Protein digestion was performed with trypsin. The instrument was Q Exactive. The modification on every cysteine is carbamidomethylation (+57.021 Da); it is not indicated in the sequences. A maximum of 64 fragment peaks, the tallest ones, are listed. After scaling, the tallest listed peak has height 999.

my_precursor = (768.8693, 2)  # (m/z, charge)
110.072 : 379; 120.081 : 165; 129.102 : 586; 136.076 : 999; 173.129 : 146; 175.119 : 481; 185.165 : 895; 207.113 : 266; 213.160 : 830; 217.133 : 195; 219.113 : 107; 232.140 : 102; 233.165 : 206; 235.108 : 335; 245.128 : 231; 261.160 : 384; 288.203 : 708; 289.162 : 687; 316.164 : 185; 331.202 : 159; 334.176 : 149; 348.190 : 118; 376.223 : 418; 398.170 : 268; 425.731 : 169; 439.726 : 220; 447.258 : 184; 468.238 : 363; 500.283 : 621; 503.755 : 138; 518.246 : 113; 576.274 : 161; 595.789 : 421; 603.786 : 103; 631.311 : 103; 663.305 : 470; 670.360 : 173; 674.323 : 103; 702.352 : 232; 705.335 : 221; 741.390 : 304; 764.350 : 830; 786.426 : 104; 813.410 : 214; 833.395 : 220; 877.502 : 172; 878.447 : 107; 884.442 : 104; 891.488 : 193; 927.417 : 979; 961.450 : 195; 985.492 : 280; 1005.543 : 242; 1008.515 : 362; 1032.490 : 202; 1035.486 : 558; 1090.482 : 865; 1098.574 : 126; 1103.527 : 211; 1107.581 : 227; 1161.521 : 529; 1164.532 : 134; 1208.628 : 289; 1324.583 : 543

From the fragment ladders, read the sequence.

The precursor's neutral mass is 1535.724 Da, given m/z 768.8693 and charge 2+.

y-ion series, C-terminus onward, starting at 19.018 (water plus a proton):
y1 175.119: +156.101 = R
y2 289.162: +114.043 = N
y ion 576.274: +287.112 = a gap consistent with T + W
y ion 663.305: +87.031 = S
y ion 764.350: +101.045 = T
y ion 927.417: +163.067 = Y
y ion 1090.482: +163.065 = Y
y ion 1161.521: +71.039 = A
y ion 1324.583: +163.062 = Y
Remainder from the last y ion to MH+: 212.15 = a gap consistent with L/I + V

b ladder, read from the N-terminal end, beginning with a proton (1.007):
b2 213.160: +212.153 = a gap consistent with L/I + V
b3 376.223: +163.063 = Y
b4 447.258: +71.035 = A

These singly charged ions give only part of the sequence: <212.153>YAYYTS<287.112>NR.

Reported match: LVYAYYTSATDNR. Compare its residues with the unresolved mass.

Gap 212.153 -> LV (212.152)
Gap 287.112 -> ATD (287.112)
The peptide's calculated mass is 1535.726 Da.

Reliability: 99%
Assigned peaks:
Y immonium 136.076
y1 175.119
a2 185.165
internal-YA-CO 207.113
b2 213.160
internal-YA 235.108
y2 289.162
internal-VYA 334.176
b3 376.223
internal-YAY 398.170
b4 447.258
y5 576.274
y6 663.305
y7 764.350
y8 927.417
y9 1090.482
y10 1161.521
y11 1324.583